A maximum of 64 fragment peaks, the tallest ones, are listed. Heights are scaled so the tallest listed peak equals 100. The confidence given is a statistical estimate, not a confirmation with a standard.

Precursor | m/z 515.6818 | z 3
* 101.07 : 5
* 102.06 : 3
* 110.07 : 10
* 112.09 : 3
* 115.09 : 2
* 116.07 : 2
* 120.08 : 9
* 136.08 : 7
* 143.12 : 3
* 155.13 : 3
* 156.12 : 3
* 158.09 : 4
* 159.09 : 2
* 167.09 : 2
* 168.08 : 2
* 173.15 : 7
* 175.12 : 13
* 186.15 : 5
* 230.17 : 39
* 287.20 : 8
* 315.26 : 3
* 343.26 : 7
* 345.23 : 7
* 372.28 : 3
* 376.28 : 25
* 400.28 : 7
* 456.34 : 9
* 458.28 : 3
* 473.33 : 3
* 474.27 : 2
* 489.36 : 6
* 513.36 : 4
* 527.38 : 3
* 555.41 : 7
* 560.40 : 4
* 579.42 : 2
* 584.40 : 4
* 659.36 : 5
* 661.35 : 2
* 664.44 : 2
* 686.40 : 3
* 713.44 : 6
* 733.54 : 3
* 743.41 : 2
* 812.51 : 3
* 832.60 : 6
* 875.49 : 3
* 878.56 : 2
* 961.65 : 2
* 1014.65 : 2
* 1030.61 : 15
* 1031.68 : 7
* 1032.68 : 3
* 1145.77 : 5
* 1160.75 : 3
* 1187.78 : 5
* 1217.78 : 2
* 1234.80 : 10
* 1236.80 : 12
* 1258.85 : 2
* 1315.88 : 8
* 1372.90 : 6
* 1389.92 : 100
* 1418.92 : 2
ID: (tmt)-GLLAEVK(tmt)K(tmt)
Certainty: 99%
Elemental formula: C63[13C]12H132N13[15N]3O17
Theoretical neutral mass: 1544.0270 Da
Explained intensity: 26%
Source protein: Valine--tRNA ligase (valS, Q0K841)
Protein's organism: Cupriavidus necator
Measured neutral mass: 1544.024 Da
Order not shown by the fragments: none
Ions assigned: [(102.06, "imm. E"), (230.17, "intact tag"), (287.20, "b1+"), (372.28, "a2+"), (376.28, "y1+"), (400.28, "b2+"), (513.36, "b3+"), (584.40, "b4+"), (713.44, "b5+"), (733.54, "y2+"), (812.51, "b6+"), (832.60, "y3+"), (961.65, "y4+"), (1145.77, "y6+"), (1258.85, "y7+")]

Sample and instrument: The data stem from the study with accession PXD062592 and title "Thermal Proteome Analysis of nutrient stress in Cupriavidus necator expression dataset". organism=Cupriavidus necator H16. Digestion: trypsin. Mass spectrometer: Q Exactive. Fragments with a clear isotope pattern were recalculated as singly charged ions.